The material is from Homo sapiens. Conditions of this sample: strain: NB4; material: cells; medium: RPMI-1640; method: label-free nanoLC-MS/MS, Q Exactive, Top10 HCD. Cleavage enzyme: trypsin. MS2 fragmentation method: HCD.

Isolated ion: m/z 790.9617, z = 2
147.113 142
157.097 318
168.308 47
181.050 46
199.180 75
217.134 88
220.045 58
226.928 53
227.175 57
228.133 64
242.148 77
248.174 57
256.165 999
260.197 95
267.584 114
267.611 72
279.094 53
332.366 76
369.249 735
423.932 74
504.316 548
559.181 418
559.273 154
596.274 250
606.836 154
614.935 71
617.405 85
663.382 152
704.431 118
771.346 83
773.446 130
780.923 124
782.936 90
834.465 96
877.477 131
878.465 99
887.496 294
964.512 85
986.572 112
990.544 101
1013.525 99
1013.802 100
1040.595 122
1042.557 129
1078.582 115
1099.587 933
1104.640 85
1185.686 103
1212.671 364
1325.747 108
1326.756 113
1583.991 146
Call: [+43.0058]-LVLIGSNHSLPFLK (confident, 99%)
Mods: carbamylation on the N-terminus
Elemental formula: C74H121N19O19
Precursor mass error: +0.1 ppm
Intensity explained: 59%
Protein: Protein transport protein Sec16A (SEC16A, O15027)
Position in protein: 1760-1773
Organism: Homo sapiens
Measured neutral mass: 1579.909 Da
Order taken from the database: S6-H8, P11-F12
Labelled peaks: 147.113 = y1, 260.197 = y2, 504.316 = y4, 617.405 = y5, 704.431 = y6, 1042.557 = y9, 1099.587 = y10, 1212.671 = y11, 606.836 = y11^2, 1325.747 = y12, 663.382 = y12^2, 157.097 = b1, 256.165 = b2, 369.249 = b3, 877.477 = b8, 964.512 = b9, 199.180 = int. LI-CO, 227.175 = int. LI, 1326.756 = y12 isotope